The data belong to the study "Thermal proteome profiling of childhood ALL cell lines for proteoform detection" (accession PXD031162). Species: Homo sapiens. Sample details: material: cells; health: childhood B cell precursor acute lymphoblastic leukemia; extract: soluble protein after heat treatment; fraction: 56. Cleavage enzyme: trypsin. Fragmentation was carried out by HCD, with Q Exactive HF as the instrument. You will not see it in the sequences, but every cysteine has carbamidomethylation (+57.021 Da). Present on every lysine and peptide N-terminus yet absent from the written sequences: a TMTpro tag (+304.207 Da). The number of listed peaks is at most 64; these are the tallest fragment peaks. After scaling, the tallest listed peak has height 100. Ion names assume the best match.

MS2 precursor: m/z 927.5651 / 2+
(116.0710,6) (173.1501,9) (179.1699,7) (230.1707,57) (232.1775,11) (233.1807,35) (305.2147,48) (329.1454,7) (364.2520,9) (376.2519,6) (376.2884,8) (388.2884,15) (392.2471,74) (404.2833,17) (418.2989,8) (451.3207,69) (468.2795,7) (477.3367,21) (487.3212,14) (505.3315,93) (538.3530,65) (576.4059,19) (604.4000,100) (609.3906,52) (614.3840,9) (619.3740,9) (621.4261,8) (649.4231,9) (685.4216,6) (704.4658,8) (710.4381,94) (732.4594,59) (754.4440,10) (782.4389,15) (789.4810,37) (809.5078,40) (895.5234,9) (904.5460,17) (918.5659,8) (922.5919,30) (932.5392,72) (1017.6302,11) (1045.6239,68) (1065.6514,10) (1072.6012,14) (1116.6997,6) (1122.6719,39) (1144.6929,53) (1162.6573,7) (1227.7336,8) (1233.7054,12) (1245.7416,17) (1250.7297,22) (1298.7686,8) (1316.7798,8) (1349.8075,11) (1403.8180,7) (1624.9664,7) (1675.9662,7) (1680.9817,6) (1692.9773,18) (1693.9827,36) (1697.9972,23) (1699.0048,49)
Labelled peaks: y1 +K (451.3207), y2 +S (538.3530), y3 +A (609.3906), y4 +T (710.4381), y5 +V (809.5078), y6 +L (922.5919), y7 +E[+14.0157] (1065.6514), y8 +G (1122.6719), y9 +Q (1250.7297), y10 +V (1349.8075), b1 +S (392.2471), b2 +L (505.3315), b3 +V (604.4000), b4 +Q (732.4594), b5 +G (789.4810), b6 +E[+14.0157] (932.5392), b7 +L (1045.6239), b8 +V (1144.6929), b9 +T (1245.7416), b10 +A (1316.7798), b11 +S (1403.8180), y9-NH3 (1233.7054), b2-H2O (487.3212), b9-H2O (1227.7336), b10-H2O (1298.7686), a1 (364.2520), a2 (477.3367), a3 (576.4059), a4 (704.4658), a6 (904.5460), a7 (1017.6302), a8 (1116.6997), p-H2O²⁺ (918.5659), int. QGE[+14.0157] (329.1454), intact tag (305.2147)
Match: SLVQGE[+14.0157]LVTASK [fairly high, 90%]
PTMs: methylation on E6
Molecular formula: C70[13C]14H146N16[15N]4O25
Mass error: +2.0 ppm
Protein: Alpha-adducin (ADD1, P35611)
Residues: 532-543
Order not shown by the fragments: none